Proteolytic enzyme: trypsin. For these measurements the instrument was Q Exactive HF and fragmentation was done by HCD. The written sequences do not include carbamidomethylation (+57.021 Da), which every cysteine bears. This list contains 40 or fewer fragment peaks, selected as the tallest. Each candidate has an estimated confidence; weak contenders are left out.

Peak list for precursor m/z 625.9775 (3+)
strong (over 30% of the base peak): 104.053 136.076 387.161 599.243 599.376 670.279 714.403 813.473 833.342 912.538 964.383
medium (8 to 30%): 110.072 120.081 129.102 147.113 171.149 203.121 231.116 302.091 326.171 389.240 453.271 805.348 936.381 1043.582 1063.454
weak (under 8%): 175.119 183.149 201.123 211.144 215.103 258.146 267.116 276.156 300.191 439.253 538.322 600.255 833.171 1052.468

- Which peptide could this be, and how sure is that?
  RDDPDAYMVVDPLLEK
Match probability: 99%
Alternative assignments: none found

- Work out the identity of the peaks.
  104.053,immonium M
129.102,y1-H2O
136.076,immonium Y
147.113,y1
183.149,int PL-CO
203.121,int MV-CO
211.144,int PL
215.103,int VD
231.116,int MV
258.146,y2-H2O
276.156,y2
300.191,y5++
326.171,int DPL
387.161,b3
389.240,y3
439.253,int DPLL
453.271,int PLLE
599.243,b5
599.376,y5
670.279,b6
714.403,y6
805.348,a7
813.473,y7
833.342,b7
912.538,y8
964.383,b8
1043.582,y9
1063.454,b9

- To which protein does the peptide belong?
  Peptidyl-prolyl cis-trans isomerase CYP57 (CYP57, Q6Q152), residues 464 to 479.

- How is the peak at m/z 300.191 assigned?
  The signal at m/z 300.191 is annotated y5++: the last 5 residues (PLLEK), charge 2+.